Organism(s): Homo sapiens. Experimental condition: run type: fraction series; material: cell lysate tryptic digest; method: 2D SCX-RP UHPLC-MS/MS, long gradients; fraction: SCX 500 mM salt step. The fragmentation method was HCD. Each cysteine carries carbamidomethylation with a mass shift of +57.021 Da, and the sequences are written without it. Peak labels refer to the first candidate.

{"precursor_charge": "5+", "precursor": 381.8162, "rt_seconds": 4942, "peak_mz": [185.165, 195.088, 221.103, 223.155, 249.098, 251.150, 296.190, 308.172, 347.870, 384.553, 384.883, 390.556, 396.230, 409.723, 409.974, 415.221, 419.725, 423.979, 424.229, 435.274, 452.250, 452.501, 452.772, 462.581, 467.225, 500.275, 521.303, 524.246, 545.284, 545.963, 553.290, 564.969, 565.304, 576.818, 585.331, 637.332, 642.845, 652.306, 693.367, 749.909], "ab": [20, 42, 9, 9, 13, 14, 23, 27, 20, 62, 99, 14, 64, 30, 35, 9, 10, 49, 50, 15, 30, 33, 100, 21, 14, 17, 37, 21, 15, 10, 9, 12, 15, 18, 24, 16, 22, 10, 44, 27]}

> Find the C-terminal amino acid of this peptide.
R = arginine.

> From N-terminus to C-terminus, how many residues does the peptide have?
It has 16 residues.

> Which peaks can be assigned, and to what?
y7^2	452.772
y6^2	396.230
y11^2	693.367
int GH	195.088
y8^2	521.303
y12^2	749.909
int IGH	308.172
y9^2	585.331
y4^2	296.190
y10^2	642.845
y11^3	462.581
y8^3	347.870
a2	185.165
y9-NH3^2	576.818
y12^3	500.275
y14^3 isotope	565.304
int HLTD	467.225
int HL	251.150
y9^3	390.556
y14^3	564.969
y13^3	545.963
int HL-CO	223.155

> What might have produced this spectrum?
VIGHLTDQHLAEFLRR
Match probability: 0.99
Next best: nothing close

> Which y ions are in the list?
y4, y6, y7, y8, y9, y10, y11, y12, y13 and y14.

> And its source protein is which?
N-terminal Xaa-Pro-Lys N-methyltransferase 1 (NTMT1, Q9BV86), residues 137 to 152.

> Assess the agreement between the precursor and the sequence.
Theory gives m/z 381.8149; the error is then +3.4 ppm.

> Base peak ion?
The m/z 452.772 peak is y7^2, meaning the last 7 residues (LAEFLRR), charge 2+.